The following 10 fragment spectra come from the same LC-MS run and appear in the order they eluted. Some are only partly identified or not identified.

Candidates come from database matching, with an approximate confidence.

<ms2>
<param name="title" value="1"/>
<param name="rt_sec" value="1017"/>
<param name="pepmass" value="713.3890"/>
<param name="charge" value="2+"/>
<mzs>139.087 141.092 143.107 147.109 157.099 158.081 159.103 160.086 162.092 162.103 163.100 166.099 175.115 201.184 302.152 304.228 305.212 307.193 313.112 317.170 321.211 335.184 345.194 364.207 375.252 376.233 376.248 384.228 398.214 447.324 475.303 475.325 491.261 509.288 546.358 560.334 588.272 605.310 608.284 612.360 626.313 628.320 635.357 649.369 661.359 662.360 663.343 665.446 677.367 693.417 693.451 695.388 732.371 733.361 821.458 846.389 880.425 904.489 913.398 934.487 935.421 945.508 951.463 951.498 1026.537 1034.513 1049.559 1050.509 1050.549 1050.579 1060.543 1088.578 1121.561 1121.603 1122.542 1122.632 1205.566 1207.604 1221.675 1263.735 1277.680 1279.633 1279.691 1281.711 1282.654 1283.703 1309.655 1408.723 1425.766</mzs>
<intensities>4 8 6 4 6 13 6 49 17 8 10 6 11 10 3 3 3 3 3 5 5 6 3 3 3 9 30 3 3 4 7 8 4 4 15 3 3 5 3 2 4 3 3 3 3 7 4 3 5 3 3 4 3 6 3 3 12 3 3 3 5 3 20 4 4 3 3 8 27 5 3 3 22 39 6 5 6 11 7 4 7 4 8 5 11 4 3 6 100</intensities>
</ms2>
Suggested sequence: (+304.21)-AVAFQNSQTR (prob. 99%)
Order taken from the database: S7-T9
Assignments:
175.115  y1
305.212  cleaved tag
376.248  b1
447.324  a2
475.325  b2
491.261  y4
546.358  b3
588.272  y5-NH3
605.310  y5
693.417  b4
733.361  y6
880.425  y7
951.463  y8
1050.549  y9

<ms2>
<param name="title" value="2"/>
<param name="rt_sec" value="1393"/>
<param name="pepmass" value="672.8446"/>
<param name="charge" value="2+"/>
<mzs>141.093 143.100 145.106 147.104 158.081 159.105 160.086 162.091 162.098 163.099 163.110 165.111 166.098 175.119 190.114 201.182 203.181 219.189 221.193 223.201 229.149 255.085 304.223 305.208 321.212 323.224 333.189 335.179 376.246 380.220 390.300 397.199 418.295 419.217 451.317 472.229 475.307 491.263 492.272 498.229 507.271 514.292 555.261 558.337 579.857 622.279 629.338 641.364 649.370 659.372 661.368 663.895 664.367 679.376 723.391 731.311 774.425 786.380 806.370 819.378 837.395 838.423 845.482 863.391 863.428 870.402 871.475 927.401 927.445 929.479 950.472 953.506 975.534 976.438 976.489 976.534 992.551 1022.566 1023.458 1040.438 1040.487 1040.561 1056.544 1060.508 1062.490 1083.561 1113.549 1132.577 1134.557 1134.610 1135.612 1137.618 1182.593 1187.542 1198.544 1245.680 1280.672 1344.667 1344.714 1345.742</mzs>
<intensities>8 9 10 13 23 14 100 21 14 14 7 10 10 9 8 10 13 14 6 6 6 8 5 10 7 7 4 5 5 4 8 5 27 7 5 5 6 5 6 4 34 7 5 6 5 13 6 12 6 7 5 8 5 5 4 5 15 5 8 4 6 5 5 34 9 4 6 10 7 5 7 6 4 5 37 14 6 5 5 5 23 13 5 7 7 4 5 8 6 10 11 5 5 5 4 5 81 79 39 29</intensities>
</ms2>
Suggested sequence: (+304.21)-LGM(+15.99)TDAFGGR (prob. 90%)
Order taken from the database: G2-T4, A6-F7
Assignments:
175.119  y1
390.300  a1
418.295  b1
507.271  y5
723.391  b4
774.425  b5-CH4SO
838.423  b5
927.401  y9
1056.544  b7
1113.549  b8

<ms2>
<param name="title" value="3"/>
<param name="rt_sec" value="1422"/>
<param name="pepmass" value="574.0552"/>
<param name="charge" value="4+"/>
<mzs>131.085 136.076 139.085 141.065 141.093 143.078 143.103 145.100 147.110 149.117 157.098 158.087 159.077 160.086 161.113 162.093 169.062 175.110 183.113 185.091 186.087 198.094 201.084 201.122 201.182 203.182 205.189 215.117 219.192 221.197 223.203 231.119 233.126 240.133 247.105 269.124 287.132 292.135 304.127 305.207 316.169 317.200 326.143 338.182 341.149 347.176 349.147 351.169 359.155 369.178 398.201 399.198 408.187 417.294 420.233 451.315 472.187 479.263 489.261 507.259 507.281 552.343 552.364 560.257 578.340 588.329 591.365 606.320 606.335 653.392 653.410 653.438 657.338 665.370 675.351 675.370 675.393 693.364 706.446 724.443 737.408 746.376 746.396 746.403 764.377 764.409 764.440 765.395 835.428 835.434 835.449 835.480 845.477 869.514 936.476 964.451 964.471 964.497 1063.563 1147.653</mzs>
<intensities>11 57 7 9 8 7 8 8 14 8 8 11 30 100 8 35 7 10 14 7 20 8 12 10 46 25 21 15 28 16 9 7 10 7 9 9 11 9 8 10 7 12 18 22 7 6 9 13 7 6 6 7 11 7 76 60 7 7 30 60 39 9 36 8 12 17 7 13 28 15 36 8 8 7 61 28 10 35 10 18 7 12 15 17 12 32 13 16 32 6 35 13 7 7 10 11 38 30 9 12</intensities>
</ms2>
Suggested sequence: (+304.21)-DSVSAAEVGTGQYATTK(+304.21) (prob. 99%)
Order taken from the database: G9-Y13
Assignments:
136.076  imm(Y)
269.124  int TGQ-H2O
287.132  int TGQ
349.147  int GQY
359.155  int SAAE
420.233  b1
451.315  y1
489.261  b2-H2O
507.281  b2
552.364  y2
578.340  a3
588.329  b3-H2O
606.335  b3
653.410  y3
665.370  y10^2+
675.370  b4-H2O
693.364  b4
706.446  y4-H2O
724.443  y4
746.396  b5-H2O
764.409  b5
765.395  y12^2+
835.434  y14-H2O^2+
835.449  b6
869.514  y5-H2O
964.497  b7
1063.563  b8

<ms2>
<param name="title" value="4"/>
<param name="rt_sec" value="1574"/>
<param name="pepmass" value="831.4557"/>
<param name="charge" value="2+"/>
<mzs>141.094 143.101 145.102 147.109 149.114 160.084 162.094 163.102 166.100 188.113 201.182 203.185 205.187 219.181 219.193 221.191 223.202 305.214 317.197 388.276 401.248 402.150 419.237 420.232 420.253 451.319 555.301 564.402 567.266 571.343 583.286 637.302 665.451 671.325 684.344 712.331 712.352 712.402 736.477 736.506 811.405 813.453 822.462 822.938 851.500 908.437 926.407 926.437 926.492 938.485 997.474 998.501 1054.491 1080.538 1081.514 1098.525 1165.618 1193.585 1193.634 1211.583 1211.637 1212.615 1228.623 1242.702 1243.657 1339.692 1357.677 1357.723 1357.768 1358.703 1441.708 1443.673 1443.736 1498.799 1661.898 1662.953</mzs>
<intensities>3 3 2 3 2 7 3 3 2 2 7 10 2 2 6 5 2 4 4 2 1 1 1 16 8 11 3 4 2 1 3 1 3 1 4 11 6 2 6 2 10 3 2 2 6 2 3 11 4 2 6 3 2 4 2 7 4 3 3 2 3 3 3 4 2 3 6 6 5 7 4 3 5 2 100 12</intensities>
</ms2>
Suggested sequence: (+304.21)-DYEVDATLK(+304.21) (prob. 99%)
Order taken from the database: Y2-E3
Assignments:
305.214  cleaved tag
420.232  b1
451.319  y1
555.301  a2
564.402  y2
665.451  y3
684.344  a3
712.352  b3
736.477  y4
811.405  b4
822.462  p-H2O^2+
822.938  p-NH3^2+
851.500  y5
908.437  b5-H2O
926.437  b5
997.474  b6
1098.525  b7
1193.585  b8-H2O
1242.702  y8

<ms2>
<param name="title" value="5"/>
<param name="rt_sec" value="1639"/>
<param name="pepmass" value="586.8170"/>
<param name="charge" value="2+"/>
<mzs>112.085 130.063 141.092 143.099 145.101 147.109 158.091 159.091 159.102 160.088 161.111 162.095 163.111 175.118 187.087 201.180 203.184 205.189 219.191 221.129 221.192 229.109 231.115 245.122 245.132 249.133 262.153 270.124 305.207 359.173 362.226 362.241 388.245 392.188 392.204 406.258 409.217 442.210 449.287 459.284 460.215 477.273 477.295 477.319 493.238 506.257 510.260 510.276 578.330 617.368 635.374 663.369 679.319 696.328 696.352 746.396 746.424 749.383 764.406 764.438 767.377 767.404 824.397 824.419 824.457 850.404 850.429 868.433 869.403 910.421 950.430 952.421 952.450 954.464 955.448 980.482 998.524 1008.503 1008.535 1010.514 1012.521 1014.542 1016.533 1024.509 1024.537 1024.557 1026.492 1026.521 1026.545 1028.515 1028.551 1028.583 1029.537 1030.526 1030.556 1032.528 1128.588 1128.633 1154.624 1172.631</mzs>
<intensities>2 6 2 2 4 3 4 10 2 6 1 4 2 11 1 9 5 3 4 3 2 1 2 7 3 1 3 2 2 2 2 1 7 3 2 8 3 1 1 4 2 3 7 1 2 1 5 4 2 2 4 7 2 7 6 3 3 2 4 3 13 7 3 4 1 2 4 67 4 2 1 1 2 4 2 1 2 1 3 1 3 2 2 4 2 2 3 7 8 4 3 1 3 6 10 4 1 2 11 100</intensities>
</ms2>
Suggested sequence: (+304.21)-TAWTFSR (prob. 99%)
Order taken from the database: none
Assignments:
112.085  imm(R-NH3)
158.091  y1-NH3
159.091  imm(W)
175.118  y1
245.122  y2-NH3
262.153  y2
359.173  int AWT
392.188  y3-NH3
406.258  b1
409.217  y3
459.284  b2-H2O
477.295  b2
493.238  y4-NH3
510.260  y4
635.374  a3
663.369  b3
679.319  y5-NH3
696.352  y5
746.424  b4-H2O
749.383  y6-H2O
764.438  b4
767.377  y6
998.524  b6
1172.631  p

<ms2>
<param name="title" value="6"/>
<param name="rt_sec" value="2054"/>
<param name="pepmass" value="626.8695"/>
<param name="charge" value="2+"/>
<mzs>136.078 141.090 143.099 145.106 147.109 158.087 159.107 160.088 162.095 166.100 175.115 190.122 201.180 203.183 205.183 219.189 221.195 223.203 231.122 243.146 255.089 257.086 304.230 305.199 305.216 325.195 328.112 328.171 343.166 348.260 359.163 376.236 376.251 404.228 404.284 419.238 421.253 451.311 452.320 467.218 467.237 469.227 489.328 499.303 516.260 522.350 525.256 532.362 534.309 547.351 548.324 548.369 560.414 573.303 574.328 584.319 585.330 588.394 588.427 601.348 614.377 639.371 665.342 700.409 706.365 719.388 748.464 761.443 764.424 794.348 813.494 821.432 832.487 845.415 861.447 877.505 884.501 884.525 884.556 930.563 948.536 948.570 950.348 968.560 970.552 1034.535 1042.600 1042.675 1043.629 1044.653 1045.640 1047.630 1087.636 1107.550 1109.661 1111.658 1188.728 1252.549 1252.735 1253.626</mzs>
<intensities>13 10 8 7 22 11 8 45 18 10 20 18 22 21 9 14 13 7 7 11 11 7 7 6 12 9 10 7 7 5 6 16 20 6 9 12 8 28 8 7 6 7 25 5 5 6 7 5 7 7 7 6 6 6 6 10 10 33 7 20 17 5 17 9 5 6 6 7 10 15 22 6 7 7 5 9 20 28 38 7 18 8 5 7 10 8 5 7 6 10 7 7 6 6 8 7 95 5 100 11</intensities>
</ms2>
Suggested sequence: (+304.21)-ALVPM(+15.99)FVR (prob. 90%)
Order taken from the database: P4-M5, F6-R8
Assignments:
348.260  a1
376.251  b1
404.228  y3-NH3
421.253  y3
489.328  b2
560.414  a3
588.394  b3
601.348  y5-CH4SO
665.342  y5
700.409  y6-CH4SO
764.424  y6
813.494  y7-CH4SO
832.487  b5
877.505  y7
1252.735  p

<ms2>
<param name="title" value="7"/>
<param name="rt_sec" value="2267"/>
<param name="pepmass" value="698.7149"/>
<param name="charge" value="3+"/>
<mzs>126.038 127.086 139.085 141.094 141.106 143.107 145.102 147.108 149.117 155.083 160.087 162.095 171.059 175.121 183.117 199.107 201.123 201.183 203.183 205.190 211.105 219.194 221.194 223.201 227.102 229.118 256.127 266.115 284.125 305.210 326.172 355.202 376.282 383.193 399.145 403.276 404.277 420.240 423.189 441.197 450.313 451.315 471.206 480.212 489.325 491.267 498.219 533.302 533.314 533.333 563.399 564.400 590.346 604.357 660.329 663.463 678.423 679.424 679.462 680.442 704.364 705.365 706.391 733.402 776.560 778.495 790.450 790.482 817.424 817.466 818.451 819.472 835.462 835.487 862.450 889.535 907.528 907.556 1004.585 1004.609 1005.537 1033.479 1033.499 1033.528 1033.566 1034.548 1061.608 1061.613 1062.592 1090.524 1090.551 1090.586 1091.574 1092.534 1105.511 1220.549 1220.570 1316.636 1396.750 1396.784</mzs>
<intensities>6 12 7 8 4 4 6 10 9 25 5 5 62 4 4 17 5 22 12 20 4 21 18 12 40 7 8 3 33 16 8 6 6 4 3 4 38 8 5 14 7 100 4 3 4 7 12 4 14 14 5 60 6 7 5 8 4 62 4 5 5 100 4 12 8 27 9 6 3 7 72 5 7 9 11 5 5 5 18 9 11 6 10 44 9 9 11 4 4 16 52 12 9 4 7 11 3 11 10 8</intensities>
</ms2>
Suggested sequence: unassigned

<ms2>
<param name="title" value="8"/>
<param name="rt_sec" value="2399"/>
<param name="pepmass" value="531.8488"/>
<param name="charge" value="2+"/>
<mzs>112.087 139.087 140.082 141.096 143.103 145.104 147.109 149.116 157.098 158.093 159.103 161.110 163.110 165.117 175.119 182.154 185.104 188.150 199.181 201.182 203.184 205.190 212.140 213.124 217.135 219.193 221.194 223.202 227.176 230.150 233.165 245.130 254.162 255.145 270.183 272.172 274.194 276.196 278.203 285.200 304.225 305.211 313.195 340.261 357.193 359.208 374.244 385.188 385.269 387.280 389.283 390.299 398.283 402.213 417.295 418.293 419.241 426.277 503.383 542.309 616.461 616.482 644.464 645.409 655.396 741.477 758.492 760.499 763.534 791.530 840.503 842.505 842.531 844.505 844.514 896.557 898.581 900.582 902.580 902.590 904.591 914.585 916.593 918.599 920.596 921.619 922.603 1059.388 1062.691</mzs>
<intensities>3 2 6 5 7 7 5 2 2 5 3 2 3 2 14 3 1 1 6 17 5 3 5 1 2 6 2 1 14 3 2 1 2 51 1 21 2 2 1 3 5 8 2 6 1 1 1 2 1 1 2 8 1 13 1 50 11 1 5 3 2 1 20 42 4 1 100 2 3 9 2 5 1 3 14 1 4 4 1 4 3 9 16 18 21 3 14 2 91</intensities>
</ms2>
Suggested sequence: unassigned

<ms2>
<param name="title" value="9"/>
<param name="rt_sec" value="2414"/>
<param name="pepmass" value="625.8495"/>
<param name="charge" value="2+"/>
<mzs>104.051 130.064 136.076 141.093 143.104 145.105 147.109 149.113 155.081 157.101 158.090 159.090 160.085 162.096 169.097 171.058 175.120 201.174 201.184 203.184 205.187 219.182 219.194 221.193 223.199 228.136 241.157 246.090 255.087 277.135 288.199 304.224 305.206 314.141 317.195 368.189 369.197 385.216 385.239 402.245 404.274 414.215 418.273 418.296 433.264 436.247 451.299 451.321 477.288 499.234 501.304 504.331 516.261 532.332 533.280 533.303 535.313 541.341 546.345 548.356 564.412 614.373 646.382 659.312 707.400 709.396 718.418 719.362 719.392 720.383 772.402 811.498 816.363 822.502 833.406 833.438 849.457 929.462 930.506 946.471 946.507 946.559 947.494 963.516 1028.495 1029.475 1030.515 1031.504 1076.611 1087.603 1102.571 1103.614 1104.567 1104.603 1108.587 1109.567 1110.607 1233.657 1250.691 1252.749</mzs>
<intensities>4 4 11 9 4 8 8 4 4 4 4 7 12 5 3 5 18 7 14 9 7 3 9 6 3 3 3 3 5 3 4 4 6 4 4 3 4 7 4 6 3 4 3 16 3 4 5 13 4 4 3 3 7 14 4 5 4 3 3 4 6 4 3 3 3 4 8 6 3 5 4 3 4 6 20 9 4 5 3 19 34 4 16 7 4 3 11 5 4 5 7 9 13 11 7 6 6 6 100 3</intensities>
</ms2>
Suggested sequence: (+304.21)-LNWMNLR (prob. 99%)
Order taken from the database: none
Assignments:
104.051  imm(M)
158.090  y1-NH3
159.090  imm(W)
175.120  y1
288.199  y2
385.216  y3-NH3
402.245  y3
418.296  b1
516.261  y4-NH3
532.332  b2
533.280  y4
718.418  b3
719.362  y5
833.406  y6
849.457  b4
946.471  b5-NH3
1250.691  p

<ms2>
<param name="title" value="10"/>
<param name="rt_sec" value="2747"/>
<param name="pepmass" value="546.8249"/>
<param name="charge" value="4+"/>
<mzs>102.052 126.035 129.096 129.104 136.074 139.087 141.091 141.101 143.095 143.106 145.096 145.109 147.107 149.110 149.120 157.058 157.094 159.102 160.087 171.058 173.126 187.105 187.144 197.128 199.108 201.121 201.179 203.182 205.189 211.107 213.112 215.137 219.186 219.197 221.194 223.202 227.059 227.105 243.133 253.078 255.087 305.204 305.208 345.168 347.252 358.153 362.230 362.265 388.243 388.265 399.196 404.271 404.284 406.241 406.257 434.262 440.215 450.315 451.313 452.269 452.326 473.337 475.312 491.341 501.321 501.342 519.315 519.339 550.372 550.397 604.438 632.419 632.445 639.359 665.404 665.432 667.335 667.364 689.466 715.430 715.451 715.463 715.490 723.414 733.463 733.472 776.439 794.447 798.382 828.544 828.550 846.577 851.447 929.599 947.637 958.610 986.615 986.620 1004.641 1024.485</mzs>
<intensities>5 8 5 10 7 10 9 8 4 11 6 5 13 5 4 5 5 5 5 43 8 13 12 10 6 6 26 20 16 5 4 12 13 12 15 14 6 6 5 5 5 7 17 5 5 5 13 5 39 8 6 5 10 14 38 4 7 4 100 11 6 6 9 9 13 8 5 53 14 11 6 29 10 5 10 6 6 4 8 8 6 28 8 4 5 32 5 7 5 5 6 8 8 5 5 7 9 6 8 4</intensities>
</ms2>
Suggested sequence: (+304.21)-TILTLTGVSSLEDVK(+304.21) (prob. 99%)
Order taken from the database: L5-G7, V8-L11
Assignments:
305.208  cleaved tag
406.257  b1
451.313  y1
491.341  a2
501.342  b2-H2O
519.339  b2
550.372  y2
604.438  a3
632.419  b3
665.404  y3
715.463  b4-H2O
733.472  b4
776.439  y4-H2O
794.447  y4
828.550  b5-H2O
929.599  b6-H2O
986.620  b7-H2O
1004.641  b7

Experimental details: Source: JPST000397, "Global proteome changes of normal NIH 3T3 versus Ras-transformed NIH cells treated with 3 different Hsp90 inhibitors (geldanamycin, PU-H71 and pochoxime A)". This one is from Mus musculus. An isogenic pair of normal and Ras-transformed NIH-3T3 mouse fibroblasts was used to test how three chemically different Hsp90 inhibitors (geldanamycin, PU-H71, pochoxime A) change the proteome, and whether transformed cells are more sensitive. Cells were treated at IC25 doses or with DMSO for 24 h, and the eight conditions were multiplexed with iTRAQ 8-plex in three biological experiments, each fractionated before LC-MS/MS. Cell pellets after 24 h inhibitor or DMSO treatment; tryptic digestion, iTRAQ 8-plex labelling, peptide fractionation, LC-MS/MS on TripleTOF 5600, quantification with ProteinPilot. Sample details: material: cultured fibroblast cells; time: 24 h treatment; medium: DMEM with 10% fetal bovine serum; mixed in run: normal NIH-3T3 and Ras-transformed NIH-3T3 cells treated with vehicle (DMSO), geldanamycin, PU-H71 or pochoxime A. The digest was prepared with trypsin. Instrument used: TripleTOF 5600.